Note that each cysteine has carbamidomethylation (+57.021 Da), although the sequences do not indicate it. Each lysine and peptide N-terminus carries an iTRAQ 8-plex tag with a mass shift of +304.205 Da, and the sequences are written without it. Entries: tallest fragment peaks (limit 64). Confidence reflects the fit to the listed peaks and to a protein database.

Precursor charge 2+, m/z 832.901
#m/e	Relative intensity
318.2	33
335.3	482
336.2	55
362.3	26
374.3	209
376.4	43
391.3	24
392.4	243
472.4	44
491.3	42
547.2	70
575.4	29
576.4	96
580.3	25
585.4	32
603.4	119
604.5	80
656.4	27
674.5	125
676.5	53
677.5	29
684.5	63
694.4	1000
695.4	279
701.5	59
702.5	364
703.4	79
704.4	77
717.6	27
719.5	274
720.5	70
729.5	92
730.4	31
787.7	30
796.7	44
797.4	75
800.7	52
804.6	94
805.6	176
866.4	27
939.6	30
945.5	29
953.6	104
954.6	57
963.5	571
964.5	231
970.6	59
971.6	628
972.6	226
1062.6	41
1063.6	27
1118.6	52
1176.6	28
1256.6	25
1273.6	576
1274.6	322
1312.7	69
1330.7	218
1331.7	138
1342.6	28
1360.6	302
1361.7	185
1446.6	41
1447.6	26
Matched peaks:
mz,ion
335.3,y2
547.2,y4
694.4,y5
866.4,y7
963.5,y8
1062.6,y9
1176.6,y10
1273.6,y11
392.4,b1
603.4,b3
702.5,b4
971.6,b7
1118.6,b8
1330.7,b10
318.2,y2-NH3
945.5,y8-H2O
1256.6,y11-NH3
472.4,b2-NH3
585.4,b3-H2O
684.5,b4-H2O
953.6,b7-H2O
1312.7,b10-H2O
575.4,a3
674.5,a4
695.4,y5 isotope
703.4,b4 isotope
964.5,y8 isotope
972.6,b7 isotope
1063.6,y9 isotope
1274.6,y11 isotope
1331.7,b10 isotope
Top candidate: SPNVPGDFPDCR
Chance of being right: 0.99
Bonds covered: 8 of 11; Source protein: POP1 homolog, ribonuclease P/MRP subunit (Pop1, D4AE75); Residues: 685-696; Measured neutral mass: 1663.787 Da; Order taken from the database: G6-D7, P9-D10, C11-R12

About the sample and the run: Source species: Rattus rattus. Sample details: material: INS-1E insulinoma cells; strain: INS-1E. Digestion of the proteins employed trypsin. The spectra come from LTQ Orbitrap Velos, and fragmentation was by CID. Fragments were measured at unit resolution, so match them within 0.5 m/z.